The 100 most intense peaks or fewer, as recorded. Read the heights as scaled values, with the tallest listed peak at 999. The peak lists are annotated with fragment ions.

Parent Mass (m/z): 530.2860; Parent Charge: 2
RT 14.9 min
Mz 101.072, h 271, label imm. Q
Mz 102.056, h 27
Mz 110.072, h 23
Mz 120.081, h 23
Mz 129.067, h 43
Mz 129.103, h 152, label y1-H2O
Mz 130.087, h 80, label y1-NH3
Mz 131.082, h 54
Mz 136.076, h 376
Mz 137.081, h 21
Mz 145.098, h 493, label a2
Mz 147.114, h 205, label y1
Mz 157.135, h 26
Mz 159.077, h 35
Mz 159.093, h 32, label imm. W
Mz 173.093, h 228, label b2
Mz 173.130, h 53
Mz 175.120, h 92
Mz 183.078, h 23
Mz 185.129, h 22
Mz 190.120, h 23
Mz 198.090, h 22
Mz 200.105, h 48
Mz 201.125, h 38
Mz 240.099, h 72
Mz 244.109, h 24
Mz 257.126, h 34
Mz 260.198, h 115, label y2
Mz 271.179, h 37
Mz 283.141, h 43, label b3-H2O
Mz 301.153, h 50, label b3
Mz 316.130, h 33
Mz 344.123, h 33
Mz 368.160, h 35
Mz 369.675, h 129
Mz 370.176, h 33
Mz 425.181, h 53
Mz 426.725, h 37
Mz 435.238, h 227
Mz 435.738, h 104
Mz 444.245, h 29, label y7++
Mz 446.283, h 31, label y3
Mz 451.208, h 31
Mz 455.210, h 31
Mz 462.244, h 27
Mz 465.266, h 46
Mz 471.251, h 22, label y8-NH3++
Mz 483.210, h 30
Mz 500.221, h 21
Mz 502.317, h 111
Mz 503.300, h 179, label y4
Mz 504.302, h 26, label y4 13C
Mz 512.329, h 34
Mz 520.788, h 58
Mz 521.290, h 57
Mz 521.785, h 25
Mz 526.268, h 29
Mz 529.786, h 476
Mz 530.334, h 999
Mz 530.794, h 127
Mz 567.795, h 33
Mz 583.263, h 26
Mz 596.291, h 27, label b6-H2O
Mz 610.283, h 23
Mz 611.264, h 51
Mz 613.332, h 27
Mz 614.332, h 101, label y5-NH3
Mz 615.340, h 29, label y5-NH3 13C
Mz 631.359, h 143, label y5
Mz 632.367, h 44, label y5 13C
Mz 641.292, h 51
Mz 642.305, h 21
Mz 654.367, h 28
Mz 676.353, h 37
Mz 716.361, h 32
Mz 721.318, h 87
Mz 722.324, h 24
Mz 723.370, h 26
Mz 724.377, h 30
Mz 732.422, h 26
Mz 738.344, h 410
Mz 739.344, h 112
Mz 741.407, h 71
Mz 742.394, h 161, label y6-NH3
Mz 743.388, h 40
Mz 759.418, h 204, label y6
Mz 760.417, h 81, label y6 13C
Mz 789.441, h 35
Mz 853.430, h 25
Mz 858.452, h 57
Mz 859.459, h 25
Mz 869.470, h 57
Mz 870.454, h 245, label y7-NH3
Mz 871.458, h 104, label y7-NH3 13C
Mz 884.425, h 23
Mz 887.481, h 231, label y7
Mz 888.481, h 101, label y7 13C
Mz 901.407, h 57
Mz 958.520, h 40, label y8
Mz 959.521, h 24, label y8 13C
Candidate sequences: {"TAQQQGWLK": "very high, 99%"}
PTMs: none
Molecular formula: C47H74N14O14
Monoisotopic mass: 1058.5509 Da
Mass error: +6.2 ppm
Intensity explained: 40%
Cleavages seen: 8 of 8
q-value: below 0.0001
Source protein: Propeptide PepSY amd peptidase M4 (DEACI_1129, A0A8S0XAY7)
Location: 663-671
Organism: Acididesulfobacillus acetoxydans
Residues the ladder does not order: none

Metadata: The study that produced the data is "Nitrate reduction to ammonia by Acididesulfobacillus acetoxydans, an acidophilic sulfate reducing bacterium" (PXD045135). Species: Acididesulfobacillus acetoxydans. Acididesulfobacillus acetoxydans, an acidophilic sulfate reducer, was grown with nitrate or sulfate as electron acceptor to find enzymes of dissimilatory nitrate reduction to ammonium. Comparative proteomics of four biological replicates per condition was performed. Peptides were produced with trypsin as the protease. Fragmentation was carried out by HCD, with Orbitrap Exploris 480 as the instrument.